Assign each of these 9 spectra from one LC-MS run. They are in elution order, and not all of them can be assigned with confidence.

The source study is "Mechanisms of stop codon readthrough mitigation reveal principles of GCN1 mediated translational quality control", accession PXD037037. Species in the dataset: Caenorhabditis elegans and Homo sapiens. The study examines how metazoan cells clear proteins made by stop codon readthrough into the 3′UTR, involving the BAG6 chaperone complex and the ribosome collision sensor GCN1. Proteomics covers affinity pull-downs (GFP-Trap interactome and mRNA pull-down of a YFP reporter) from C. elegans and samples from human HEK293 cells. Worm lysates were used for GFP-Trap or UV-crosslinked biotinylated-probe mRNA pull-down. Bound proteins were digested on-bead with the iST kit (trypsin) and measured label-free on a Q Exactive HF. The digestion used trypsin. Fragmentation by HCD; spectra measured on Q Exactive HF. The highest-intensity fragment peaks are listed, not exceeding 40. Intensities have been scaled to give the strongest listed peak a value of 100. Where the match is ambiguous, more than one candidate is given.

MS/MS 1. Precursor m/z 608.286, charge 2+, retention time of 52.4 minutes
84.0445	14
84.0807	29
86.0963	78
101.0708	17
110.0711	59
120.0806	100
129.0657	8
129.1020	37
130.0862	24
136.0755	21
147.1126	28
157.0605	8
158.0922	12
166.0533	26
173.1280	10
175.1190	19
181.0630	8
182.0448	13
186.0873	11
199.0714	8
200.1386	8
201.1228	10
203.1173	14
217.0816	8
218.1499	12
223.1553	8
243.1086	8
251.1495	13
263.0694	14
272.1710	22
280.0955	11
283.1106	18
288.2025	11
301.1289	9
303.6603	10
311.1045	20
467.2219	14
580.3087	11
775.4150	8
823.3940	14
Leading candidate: SELHIENLNM[Oxidation] (99%)
Modified residues: oxidation on M10
Formula: C50H82N14O19S
Explained intensity: 33%
Backbone bonds with an ion: 6 of 9
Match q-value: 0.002
Source protein: Basigin (BSG, P35613)
Organism: Homo sapiens
Order not fixed by the main ion series: S1-E2, L3-H4, E6-N7
Marked peaks: 84.0445 = imm(E-H2O), 86.0963 = imm(L/I), 110.0711 = imm(H), 166.0533 = y1, 199.0714 = b2-H2O, 217.0816 = b2, 263.0694 = y2-NH3, 280.0955 = y2, 467.2219 = b4, 580.3087 = b5, 823.3940 = b7

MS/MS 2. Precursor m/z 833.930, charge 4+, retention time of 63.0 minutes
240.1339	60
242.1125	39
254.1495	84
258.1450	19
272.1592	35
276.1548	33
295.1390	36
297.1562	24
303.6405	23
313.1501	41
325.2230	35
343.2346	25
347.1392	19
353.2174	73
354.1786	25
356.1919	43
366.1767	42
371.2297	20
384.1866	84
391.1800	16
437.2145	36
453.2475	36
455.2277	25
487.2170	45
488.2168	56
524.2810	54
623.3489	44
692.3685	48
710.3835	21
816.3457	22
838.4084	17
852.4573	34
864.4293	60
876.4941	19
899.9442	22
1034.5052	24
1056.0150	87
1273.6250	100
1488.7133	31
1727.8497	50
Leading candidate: LASVPAGGAVAVSAAPGSAAPAAGSAPAAAEEK[Carboxymethyl]KDEK (20%); LASVPAGGAVAVSAAPGSAAPAAGSAPAAAEEKK[Carboxymethyl]DEK (20%); anything else (60%)
Marked peaks for the first candidate: 240.1339 = int(AAP), 242.1125 = int(PGS), 254.1495 = b3-H2O, 258.1450 = y2-H2O, 272.1592 = b3, 276.1548 = y2, 297.1562 = int(AAPG), 313.1501 = int(APGS), 343.2346 = a4, 353.2174 = b4-H2O, 354.1786 = int(PAGGA), 371.2297 = b4, 384.1866 = int(PGSAA), 391.1800 = y3, 453.2475 = int(PAGGAV), 455.2277 = int(PAAGSA), 864.4293 = y17²⁺, 876.4941 = b11-H2O, 899.9442 = y18²⁺, 1034.5052 = y8, 1056.0150 = y22²⁺, 1273.6250 = y11, 1488.7133 = y14, 1727.8497 = y17

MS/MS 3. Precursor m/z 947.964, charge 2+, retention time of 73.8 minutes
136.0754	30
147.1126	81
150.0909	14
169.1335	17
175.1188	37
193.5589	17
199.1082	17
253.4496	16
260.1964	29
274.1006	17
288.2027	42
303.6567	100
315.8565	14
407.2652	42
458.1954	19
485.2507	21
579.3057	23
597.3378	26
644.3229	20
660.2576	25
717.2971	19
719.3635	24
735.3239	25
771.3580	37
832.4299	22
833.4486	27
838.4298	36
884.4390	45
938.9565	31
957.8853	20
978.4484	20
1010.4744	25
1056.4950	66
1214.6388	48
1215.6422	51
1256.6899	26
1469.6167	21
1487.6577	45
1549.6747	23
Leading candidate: EGDREALLGDTGTGDFLK via the M+1 peak (90%)
Modified residues: none
Formula: C80H128N22O31
Explained intensity: 45%
Backbone bonds with an ion: 8 of 17
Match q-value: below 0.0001
Source protein: Acetyl-coenzyme A transporter 1 (SLC33A1, O00400)
Organism: Homo sapiens
Order not fixed by the main ion series: E1-R4, E5-L7, G9-D10, T11-T13, G14-D15
Marked peaks: 147.1126 = y1, 260.1964 = y2, 274.1006 = a3, 407.2652 = y3, 458.1954 = b4, 579.3057 = y5, 719.3635 = y7-H2O, 735.3239 = b15-H2O²⁺, 771.3580 = b7, 838.4298 = y8, 884.4390 = b8, 938.9565 = parent-NH3²⁺, 1010.4744 = y10, 1056.4950 = b10, 1487.6577 = b15

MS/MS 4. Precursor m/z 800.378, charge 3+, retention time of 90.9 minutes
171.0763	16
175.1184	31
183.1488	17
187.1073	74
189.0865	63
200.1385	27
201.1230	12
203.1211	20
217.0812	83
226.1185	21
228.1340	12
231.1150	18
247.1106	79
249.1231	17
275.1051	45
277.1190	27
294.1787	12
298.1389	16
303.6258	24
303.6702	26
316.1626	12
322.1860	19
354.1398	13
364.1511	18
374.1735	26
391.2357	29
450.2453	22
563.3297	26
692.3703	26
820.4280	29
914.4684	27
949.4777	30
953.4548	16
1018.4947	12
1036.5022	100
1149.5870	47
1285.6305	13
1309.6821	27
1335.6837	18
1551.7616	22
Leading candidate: SEFEQNLSEK[Carboxymethyl]LSEQELQFR (75%); anything else (25%)
Marked peaks: 175.1184 = y1, 189.0865 = a2, 200.1385 = int(NL-CO), 201.1230 = int(LS), 217.0812 = b2, 228.1340 = int(NL), 249.1231 = int(EF-CO), 277.1190 = int(EF), 322.1860 = y2, 364.1511 = b3, 450.2453 = y3, 563.3297 = y4, 692.3703 = y5, 820.4280 = y6, 949.4777 = y7, 1018.4947 = y16²⁺, 1036.5022 = y8, 1149.5870 = y9, 1335.6837 = y10, 1551.7616 = y12

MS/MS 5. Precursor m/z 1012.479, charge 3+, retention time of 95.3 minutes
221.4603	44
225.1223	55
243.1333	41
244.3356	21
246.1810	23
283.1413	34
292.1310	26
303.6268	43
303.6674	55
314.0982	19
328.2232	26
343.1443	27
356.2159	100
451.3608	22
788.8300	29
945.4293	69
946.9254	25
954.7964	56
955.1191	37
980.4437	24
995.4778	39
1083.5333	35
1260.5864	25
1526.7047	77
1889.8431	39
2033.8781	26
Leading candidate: LELAEHSPVPAGFGFSAAAGEM[Oxidation]SDEEIKK via the M+2 peak (50%); anything else (50%)
Marked peaks: 225.1223 = b2-H2O, 243.1333 = b2, 328.2232 = a3, 356.2159 = b3, 945.4293 = y18²⁺, 995.4778 = y8, 1889.8431 = y18

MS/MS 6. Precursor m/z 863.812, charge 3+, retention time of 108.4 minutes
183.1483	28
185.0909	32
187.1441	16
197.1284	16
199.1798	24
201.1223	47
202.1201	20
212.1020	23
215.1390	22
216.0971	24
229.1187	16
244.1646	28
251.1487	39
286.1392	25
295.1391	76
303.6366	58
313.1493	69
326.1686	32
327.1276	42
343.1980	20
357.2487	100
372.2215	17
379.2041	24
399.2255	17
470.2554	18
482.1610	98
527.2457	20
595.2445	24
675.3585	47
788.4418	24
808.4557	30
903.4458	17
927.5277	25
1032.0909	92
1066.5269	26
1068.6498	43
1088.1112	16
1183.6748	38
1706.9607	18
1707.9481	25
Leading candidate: VDPSQPIDLTQLVN[Deamidated]GRGVTIQPLK (60%); anything else (40%)
Marked peaks: 295.1391 = int(PSQ-H2O), 313.1493 = int(PSQ), 326.1686 = int(PID), 343.1980 = int(LTQ), 357.2487 = y3, 527.2457 = b5, 1032.0909 = y19²⁺, 1066.5269 = b10, 1068.6498 = y10, 1183.6748 = y11

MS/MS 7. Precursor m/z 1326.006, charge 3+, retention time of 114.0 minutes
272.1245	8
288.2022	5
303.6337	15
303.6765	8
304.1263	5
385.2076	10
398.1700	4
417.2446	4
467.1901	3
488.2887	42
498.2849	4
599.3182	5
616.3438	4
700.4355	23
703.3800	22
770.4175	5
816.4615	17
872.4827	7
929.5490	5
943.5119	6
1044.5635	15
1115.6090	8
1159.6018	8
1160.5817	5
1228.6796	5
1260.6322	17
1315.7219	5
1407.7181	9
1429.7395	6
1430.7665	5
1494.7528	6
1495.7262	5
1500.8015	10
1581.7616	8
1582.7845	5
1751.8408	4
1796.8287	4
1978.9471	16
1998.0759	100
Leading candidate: QVHDEEVAELLATLQASSQAAAEVDVTVAKPDLTSALR (25%); C[Carbamidomethyl]NTVKM[Oxidation]WVQLLIPRIEDGNNFGVSIQEETVAELR via the M+1 peak (20%); anything else (55%)
Marked peaks for the first candidate: 288.2022 = y2, 872.4827 = y8

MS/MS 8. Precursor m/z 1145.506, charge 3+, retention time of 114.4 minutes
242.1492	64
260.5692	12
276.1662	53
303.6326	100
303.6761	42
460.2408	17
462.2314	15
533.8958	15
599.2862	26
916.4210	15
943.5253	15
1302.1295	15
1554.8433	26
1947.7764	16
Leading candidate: LQIDPVM[Oxidation]AETLQMSQDYYDMESMVHADTR via the M+1 peak (35%); LQIDPVMAETLQM[Oxidation]SQDYYDMESMVHADTR via the M+1 peak (15%); anything else (50%)
Marked peaks for the first candidate: 242.1492 = b2, 276.1662 = y2, 462.2314 = y4, 599.2862 = y5, 916.4210 = y8, 1947.7764 = y16

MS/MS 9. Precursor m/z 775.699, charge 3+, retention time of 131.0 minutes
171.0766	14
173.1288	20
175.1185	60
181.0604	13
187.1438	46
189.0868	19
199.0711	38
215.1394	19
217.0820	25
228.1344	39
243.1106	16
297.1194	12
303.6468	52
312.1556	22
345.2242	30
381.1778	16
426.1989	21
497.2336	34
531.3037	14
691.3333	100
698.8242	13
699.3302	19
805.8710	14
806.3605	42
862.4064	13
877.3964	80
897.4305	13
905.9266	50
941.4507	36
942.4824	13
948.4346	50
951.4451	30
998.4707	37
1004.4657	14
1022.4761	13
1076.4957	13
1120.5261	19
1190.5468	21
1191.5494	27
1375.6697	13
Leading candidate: ESLNASIVDAINQAADC[Carbamidomethyl]WGIR with a sodium ion in place of a proton (+21.982 Da) (unlocalised) (90%)
Source protein: Stomatin-like protein 2, mitochondrial (STOML2, Q9UJZ1)
Organism: Homo sapiens
Marked peaks: 175.1185 = y1, 189.0868 = a2, 199.0711 = b2-H2O, 217.0820 = b2, 228.1344 = int(LN), 243.1106 = int(NQ), 312.1556 = b3-H2O, 345.2242 = y3, 426.1989 = b4-H2O, 497.2336 = b5-H2O, 531.3037 = y4, 691.3333 = y5, 805.8710 = y14²⁺, 806.3605 = y6, 862.4064 = y15²⁺, 877.3964 = y7, 905.9266 = y16²⁺, 941.4507 = y17²⁺, 948.4346 = y8, 951.4451 = b9, 998.4707 = y18²⁺, 1004.4657 = b10-H2O, 1022.4761 = b10, 1076.4957 = y9, 1190.5468 = y10, 1191.5494 = y10+i